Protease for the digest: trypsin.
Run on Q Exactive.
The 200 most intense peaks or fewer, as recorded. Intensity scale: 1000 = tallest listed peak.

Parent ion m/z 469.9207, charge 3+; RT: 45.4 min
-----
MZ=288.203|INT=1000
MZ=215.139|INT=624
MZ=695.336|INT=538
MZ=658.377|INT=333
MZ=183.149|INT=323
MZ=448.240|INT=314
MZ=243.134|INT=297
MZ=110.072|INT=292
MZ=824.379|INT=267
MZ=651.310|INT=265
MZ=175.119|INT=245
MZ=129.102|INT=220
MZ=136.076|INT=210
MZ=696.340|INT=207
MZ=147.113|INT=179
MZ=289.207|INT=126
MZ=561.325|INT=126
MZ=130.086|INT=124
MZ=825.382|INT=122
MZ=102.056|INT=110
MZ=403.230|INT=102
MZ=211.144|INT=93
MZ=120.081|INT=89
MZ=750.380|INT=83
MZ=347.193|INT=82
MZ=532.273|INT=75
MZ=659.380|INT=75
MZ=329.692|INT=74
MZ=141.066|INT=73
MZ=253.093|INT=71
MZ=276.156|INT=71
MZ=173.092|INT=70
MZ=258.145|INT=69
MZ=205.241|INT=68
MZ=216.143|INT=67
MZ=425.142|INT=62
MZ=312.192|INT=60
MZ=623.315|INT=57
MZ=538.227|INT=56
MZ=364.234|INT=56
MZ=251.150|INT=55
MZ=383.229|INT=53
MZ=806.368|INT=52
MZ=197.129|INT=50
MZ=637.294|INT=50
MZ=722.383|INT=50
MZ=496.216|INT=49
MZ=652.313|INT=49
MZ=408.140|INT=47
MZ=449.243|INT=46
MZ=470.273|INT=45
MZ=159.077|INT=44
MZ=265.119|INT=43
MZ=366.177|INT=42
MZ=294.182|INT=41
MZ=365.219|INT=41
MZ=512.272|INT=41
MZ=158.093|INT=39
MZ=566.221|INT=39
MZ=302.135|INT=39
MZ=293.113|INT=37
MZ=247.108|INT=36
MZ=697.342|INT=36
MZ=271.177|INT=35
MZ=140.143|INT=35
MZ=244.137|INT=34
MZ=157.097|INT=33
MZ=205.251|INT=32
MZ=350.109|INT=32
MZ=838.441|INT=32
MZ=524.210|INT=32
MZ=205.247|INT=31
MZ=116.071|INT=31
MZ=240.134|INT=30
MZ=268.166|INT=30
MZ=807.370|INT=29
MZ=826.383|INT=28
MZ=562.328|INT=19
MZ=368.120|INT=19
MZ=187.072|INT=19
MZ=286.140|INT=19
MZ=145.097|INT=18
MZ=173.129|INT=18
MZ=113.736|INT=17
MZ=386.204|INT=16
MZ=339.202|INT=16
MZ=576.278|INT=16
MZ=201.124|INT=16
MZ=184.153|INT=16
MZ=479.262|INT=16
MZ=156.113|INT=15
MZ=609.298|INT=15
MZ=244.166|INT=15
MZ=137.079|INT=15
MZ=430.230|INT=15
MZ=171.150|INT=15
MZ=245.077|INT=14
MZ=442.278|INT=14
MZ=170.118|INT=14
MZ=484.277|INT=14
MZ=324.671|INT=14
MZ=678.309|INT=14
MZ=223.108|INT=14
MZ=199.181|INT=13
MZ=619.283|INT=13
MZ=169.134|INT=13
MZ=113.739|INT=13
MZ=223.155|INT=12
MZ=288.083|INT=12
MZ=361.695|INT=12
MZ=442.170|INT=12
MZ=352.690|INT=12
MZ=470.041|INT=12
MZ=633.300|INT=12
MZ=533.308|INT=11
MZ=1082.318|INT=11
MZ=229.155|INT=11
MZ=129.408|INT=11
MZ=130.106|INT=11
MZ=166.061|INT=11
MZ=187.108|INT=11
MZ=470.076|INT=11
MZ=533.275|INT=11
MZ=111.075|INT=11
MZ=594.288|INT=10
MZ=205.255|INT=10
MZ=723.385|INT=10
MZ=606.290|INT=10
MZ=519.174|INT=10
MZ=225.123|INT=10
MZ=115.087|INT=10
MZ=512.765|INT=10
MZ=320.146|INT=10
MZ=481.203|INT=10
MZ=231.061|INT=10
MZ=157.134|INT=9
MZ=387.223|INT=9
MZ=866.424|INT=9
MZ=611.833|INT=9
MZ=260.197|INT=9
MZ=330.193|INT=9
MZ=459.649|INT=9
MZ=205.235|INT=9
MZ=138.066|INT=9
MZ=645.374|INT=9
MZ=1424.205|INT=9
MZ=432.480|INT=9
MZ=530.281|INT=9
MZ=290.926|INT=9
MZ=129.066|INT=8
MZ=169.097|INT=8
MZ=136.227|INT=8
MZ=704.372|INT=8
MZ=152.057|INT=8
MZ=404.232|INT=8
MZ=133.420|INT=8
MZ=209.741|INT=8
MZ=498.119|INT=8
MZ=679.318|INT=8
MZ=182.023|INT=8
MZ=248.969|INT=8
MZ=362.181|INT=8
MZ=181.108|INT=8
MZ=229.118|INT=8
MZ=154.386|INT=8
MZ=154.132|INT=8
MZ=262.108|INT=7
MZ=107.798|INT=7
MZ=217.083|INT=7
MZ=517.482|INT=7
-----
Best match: ILHDDGVPITAEK
Estimated confidence: 99%
Lower-ranked matches: n/a
PTMs: none
Theoretical neutral mass: 1406.7405 Da
Mass error: -0.2 ppm
Matched intensity: 33%
Bonds covered: 10 of 12
Measured neutral mass: 1406.740 Da
Termini: one end was not made by the enzyme
Peak labels: 102.056 (immonium E), 110.072 (immonium H), 111.075 (immonium H iso1), 129.102 (y1-H2O), 130.086 (y1-NH3), 130.106 (y1-H2O iso1), 147.113 (y1), 199.181 (a2), 240.134 (b4(2+)), 258.145 (y2-H2O), 276.156 (y2), 288.083 (internal DDG), 294.182 (internal PIT-H2O), 302.135 (internal TAE), 312.192 (internal PIT), 329.692 (y6(2+)), 330.193 (y6(2+) iso1), 347.193 (y3), 364.234 (b3), 366.177 (internal LHD), 368.120 (internal HDD), 383.229 (internal PITA), 425.142 (internal HDDG), 430.230 (y4-H2O), 448.240 (y4), 449.243 (y4 iso1), 479.262 (b4), 481.203 (internal LHDD), 512.272 (internal PITAE), 561.325 (y5), 562.328 (y5 iso1), 576.278 (b5-H2O), 594.288 (b5), 623.315 (a6), 633.300 (b6-H2O), 651.310 (b6), 652.313 (b6 iso1), 658.377 (y6), 659.380 (y6 iso1), 722.383 (a7), 723.385 (a7 iso1), 750.380 (b7)